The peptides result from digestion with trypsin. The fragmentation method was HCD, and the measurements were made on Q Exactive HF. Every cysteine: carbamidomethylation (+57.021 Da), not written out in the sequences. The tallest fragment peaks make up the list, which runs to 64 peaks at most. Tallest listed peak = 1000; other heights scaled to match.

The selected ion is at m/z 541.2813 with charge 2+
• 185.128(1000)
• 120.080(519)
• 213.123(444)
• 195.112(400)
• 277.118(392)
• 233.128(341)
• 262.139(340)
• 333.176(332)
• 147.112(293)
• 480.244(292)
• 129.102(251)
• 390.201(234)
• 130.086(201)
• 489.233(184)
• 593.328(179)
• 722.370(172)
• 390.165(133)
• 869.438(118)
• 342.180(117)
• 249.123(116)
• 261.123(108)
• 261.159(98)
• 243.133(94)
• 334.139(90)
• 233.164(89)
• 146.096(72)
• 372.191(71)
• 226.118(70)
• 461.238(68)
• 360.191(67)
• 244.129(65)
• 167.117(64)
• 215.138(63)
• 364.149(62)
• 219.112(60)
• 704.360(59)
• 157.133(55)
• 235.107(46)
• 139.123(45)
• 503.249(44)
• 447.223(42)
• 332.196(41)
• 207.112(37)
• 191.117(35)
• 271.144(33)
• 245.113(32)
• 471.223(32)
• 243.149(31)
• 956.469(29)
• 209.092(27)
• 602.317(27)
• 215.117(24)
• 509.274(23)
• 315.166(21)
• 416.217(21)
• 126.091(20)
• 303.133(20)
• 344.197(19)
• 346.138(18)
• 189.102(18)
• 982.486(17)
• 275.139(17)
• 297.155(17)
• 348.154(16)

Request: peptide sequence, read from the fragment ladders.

At charge 2+, a precursor m/z of 541.2813 gives a neutral mass of 1080.548 Da.

The y ladder begins at 19.018 (water plus a proton) and is read from the C-terminus:
y1 147.112: +128.094 = K
y2 262.139: +115.027 = D
y3 333.176: +71.037 = A
y4 480.244: +147.068 = F
y5 593.328: +113.084 = L/I
y6 722.370: +129.042 = E
y7 869.438: +147.068 = F
y8 956.469: +87.031 = S
Step from the last y ion to MH+: 125.09 = V with the terminal +26.02

b ladder (N-terminus first), start = proton (1.007):
b1 126.091: +125.084 = V with the terminal +26.02
b2 213.123: +87.032 = S
b3 360.191: +147.068 = F
b4 489.233: +129.042 = E
b5 602.317: +113.084 = L/I

For the matched peptide, [+26.0157]-VSFELFADK, the calculated mass is 1080.549 Da. The steps do not tell L from I, so the letters chosen there are not shown by the ladders.

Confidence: 0.90
Annotated peaks:
147.112 → y1
262.139 → y2
333.176 → y3
480.244 → y4
593.328 → y5
722.370 → y6
869.438 → y7
956.469 → y8
126.091 → b1
213.123 → b2
360.191 → b3
489.233 → b4
602.317 → b5
129.102 → y1-H2O
130.086 → y1-NH3
244.129 → y2-H2O
245.113 → y2-NH3
315.166 → y3-H2O
704.360 → y6-H2O
195.112 → b2-H2O
342.180 → b3-H2O
471.223 → b4-H2O
185.128 → a2
332.196 → a3
461.238 → a4
191.117 → FA-CO internal
207.112 → SF-CO internal
215.138 → EL-CO internal
219.112 → FA internal
233.164 → LF-CO internal
235.107 → SF internal
243.133 → EL internal
249.123 → FE-CO internal
261.159 → LF internal
277.118 → FE internal
334.139 → FAD internal
346.138 → SFE-H2O internal
364.149 → SFE internal
372.191 → FEL-H2O internal
390.201 → FEL internal
447.223 → LFAD internal
120.080 → immonium F